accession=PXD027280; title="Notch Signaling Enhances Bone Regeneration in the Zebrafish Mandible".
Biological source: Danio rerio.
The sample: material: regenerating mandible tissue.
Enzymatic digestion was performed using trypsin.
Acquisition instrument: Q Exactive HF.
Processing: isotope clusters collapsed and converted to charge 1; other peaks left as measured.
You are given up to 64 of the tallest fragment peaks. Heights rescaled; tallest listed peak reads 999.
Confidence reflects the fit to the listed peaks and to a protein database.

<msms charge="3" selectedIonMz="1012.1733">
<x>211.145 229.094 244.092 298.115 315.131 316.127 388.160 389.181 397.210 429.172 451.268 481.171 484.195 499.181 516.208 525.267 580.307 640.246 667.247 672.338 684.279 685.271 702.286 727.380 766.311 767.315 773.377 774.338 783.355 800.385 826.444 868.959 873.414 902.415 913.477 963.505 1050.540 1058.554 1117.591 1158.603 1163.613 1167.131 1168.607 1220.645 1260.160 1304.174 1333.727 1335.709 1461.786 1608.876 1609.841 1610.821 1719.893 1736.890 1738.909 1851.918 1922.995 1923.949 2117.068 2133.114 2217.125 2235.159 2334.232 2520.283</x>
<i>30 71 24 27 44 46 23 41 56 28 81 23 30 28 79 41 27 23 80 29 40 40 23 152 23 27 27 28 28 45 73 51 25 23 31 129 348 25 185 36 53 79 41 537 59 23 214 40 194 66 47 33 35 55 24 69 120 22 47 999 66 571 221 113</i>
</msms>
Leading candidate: AENNSWVTPIADQFQLGISHVFEYIR (very high)
Chemical formula: C139H204N36O41 | Mass error: -0.1 ppm | Intensity explained: 73% | Bonds covered: 20 of 25 | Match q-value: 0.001 | Protein's organism: Danio rerio
Assigned peaks:
211.145  int PI
229.094  int NN
244.092  int EN
298.115  int NNS-18
315.131  b3
316.127  int NNS
388.160  int NSW
397.210  int PIAD
429.172  b4
451.268  y3
499.181  b5-17
516.208  b5
525.267  int PIADQ
580.307  y4
672.338  int PIADQF
684.279  b6-18
685.271  b6-17
702.286  b6
727.380  y5
783.355  b7-18
826.444  y6
868.959  y14^2+
902.415  b8
963.505  y7
1050.540  y8
1058.554  y18-17^2+
1117.591  y19^2+
1158.603  y20-17^2+
1163.613  y9
1167.131  y20^2+
1220.645  y10
1260.160  y21^2+
1333.727  y11
1461.786  y12
1608.876  y13
1719.893  y14-17
1736.890  y14
1851.918  y15
1922.995  y16
2133.114  y18
2217.125  y19-17